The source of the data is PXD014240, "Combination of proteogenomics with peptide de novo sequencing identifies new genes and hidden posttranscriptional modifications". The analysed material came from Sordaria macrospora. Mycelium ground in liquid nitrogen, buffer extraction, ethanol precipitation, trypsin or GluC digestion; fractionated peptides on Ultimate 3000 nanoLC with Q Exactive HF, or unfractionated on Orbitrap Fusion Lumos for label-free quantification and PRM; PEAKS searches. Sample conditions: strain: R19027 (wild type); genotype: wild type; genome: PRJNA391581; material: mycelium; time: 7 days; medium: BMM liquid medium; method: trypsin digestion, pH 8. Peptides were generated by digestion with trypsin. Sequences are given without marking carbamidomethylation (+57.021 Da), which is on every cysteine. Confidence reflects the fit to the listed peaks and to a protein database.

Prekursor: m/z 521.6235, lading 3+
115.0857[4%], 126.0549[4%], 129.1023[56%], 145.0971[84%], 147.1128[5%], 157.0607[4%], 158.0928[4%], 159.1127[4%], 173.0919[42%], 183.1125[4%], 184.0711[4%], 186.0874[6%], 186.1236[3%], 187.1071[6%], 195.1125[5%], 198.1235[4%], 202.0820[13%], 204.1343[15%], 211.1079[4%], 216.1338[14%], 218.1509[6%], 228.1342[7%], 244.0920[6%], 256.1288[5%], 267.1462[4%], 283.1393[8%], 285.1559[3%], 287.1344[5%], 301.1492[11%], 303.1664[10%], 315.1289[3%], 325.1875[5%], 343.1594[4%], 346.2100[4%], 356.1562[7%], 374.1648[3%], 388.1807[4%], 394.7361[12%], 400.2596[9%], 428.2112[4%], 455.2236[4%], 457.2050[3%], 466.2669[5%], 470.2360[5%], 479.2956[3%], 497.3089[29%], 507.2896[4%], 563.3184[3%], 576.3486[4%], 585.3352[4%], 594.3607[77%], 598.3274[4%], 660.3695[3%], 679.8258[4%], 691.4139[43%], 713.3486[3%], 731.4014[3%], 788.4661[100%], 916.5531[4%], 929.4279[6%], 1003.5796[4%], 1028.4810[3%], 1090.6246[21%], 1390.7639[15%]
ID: TANSVSSKPPPPPVGK
Probability correct: 99%
Modifications: none; Theoretical neutral mass: 1561.8464 Da; Explained intensity: 85%; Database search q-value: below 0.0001; Protein match: WH2 domain-containing protein (SMACR_02821, A0A8S9A016); Position in protein: 203-218; Measured neutral mass: 1561.849 Da
Ion assignments:
129.1023	y1-H2O
145.0971	a2
147.1128	y1
158.0928	int AN-CO
173.0919	b2
184.0711	int NS-H2O
186.0874	int AN
186.1236	y2-H2O
187.1071	y2-NH3
195.1125	int PP
198.1235	int SK-H2O
202.0820	int NS
204.1343	y2
216.1338	int SK
283.1393	int NSV-H2O
285.1559	int SSK-H2O
287.1344	b3
301.1492	int NSV
303.1664	int SSK
346.2100	y7++
356.1562	b4-H2O
374.1648	b4
388.1807	int NSVS
394.7361	y8++
400.2596	y4
428.2112	b9-NH3++
455.2236	b5-H2O
497.3089	y5
585.3352	int PPPPPV
594.3607	y6
691.4139	y7
731.4014	y15++
788.4661	y8
916.5531	y9
1090.6246	y11
1390.7639	y14